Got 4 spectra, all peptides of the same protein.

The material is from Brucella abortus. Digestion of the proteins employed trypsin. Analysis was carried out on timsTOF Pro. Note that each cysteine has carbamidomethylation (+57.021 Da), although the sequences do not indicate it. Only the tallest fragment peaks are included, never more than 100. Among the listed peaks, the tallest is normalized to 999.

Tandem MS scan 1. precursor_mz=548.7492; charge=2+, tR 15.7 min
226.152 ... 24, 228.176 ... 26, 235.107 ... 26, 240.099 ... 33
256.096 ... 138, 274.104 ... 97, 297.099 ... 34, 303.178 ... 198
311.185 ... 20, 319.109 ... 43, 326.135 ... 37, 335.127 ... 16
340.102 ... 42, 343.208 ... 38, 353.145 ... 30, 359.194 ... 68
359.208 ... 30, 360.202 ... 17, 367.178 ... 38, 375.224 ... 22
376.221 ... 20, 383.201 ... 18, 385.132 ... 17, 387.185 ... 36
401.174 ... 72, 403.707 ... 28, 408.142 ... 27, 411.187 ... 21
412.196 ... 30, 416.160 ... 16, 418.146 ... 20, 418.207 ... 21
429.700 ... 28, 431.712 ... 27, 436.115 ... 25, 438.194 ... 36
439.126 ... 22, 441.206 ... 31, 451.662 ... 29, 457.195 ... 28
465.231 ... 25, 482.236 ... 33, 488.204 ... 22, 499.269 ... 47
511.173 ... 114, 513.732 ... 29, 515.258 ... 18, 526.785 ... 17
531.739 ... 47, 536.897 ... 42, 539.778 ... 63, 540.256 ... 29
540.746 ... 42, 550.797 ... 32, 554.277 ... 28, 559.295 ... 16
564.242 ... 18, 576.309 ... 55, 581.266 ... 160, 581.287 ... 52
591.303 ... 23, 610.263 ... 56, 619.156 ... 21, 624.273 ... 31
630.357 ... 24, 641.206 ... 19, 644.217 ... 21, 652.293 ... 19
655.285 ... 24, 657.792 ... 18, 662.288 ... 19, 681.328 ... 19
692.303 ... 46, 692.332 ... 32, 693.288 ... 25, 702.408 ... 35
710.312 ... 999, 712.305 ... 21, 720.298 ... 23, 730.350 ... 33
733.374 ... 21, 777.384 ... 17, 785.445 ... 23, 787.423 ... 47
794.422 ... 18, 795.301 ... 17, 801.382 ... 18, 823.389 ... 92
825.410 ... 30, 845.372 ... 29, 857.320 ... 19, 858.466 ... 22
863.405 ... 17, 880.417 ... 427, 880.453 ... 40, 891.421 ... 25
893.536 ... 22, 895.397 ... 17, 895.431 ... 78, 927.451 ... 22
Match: DTGIEYDQR - very high, 99%
Assigned peaks: b3-H2O 256.096, b3 274.104, y2 303.178, a4 359.194, b4 387.185, y3-NH3 401.174, EYD internal 408.142, y6^2 412.196, y3 418.207, y7-H2O^2 431.712, y8-H2O^2 482.236, y4-NH3 564.242, y4 581.266, y5-H2O 692.303, y5-NH3 693.288, y5 710.312, y6 823.389, y7-NH3 863.405, y7 880.417

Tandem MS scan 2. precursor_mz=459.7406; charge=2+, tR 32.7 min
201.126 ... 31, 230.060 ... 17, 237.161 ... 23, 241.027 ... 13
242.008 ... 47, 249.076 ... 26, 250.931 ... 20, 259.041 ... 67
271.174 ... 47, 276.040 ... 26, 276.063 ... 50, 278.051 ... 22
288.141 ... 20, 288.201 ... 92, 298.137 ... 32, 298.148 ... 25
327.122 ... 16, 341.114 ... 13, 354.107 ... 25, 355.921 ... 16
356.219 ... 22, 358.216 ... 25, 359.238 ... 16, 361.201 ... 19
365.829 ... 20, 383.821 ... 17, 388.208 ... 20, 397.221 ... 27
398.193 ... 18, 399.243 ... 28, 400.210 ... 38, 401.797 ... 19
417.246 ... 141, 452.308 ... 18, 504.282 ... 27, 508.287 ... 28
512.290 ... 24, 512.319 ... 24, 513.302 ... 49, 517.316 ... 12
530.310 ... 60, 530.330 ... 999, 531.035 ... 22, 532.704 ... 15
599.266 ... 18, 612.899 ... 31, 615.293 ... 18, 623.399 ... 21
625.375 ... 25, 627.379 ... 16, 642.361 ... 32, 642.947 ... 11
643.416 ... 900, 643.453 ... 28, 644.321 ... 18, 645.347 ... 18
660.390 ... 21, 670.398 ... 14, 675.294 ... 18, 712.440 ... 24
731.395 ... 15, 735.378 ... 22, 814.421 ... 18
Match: DCLIELR - very high, 99%
Assigned peaks: y2-NH3 271.174, b2 276.063, y2 288.201, LIE internal 356.219, y3 417.246, y4-H2O 512.319, y4-NH3 513.302, y4 530.330, y5 643.416

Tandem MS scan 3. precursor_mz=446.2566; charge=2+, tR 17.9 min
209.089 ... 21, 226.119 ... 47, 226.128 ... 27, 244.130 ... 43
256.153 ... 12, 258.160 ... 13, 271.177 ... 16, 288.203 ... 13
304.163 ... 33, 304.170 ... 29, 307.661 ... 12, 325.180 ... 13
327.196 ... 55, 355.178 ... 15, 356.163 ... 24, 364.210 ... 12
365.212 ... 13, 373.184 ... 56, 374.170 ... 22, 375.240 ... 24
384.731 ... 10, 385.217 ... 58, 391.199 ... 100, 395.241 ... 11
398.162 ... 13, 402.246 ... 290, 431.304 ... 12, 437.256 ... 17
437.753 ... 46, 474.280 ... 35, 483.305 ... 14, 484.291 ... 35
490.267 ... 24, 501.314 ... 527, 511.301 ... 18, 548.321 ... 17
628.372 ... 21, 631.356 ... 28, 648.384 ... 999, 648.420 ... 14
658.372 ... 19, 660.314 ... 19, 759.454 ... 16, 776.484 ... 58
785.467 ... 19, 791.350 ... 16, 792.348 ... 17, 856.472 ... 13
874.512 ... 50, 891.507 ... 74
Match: DKFVGGLR - very high, 99%
Assigned peaks: b2-H2O 226.119, b2 244.130, y2-NH3 271.177, y2 288.203, b3-H2O 373.184, b3-NH3 374.170, KFV internal 375.240, y4-NH3 385.217, b3 391.199, y4 402.246, p-H2O^2 437.256, y5-NH3 484.291, b4 490.267, y5 501.314, y6-NH3 631.356, y6 648.384, y7-NH3 759.454, y7 776.484, p 891.507

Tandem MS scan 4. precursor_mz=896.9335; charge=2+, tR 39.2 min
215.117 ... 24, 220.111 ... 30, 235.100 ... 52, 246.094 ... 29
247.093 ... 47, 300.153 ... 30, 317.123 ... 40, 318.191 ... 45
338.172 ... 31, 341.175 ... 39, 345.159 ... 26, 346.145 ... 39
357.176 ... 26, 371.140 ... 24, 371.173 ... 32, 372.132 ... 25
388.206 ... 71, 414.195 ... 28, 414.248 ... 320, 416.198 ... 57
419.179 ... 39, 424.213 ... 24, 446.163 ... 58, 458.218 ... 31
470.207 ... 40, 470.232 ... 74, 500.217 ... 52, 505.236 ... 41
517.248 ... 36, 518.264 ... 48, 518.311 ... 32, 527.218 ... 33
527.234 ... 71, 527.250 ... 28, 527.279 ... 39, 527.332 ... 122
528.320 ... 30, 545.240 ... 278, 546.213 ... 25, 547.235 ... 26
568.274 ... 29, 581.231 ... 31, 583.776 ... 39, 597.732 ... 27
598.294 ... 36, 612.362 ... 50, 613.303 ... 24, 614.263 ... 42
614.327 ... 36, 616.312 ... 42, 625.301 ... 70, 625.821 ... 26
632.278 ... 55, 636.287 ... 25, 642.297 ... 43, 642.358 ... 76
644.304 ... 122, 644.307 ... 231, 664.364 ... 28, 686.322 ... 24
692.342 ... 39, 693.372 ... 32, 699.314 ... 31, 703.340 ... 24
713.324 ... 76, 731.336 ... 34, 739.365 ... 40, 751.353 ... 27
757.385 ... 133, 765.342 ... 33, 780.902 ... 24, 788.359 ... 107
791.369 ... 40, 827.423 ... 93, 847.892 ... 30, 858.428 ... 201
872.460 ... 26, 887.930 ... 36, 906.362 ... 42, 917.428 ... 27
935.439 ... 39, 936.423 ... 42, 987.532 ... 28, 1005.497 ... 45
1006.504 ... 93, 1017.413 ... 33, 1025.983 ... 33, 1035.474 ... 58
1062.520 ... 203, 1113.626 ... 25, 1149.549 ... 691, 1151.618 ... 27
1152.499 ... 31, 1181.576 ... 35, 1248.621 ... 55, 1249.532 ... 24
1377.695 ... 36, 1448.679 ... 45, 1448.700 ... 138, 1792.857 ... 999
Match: VGGMAEVSGFTDDLPAAR - very high, 99%
Assigned peaks: AEV internal 300.153, b4 345.159, y4 414.248, b5 416.198, b6-H2O 527.234, y5 527.332, b6 545.240, y12-NH3^2 616.312, y6 642.358, b7 644.307, a8 703.340, b8-H2O 713.324, b8 731.336, y7-H2O 739.365, y7 757.385, b9 788.359, y8 858.428, p-H2O^2 887.930, b10-H2O 917.428, b10 935.439, y9 1005.497, y10 1062.520, y11 1149.549, y12 1248.621, y14 1448.700, p 1792.857

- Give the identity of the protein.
  D-amino acid dehydrogenase (dadA, Q579E2).

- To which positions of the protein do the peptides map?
  DCLIELR (117-123), DTGIEYDQR (125-133), DKFVGGLR (184-191), VGGMAEVSGFTDDLPAAR (311-328).

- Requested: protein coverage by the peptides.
  The coverage comes to 42 of 416 residues, or 10%.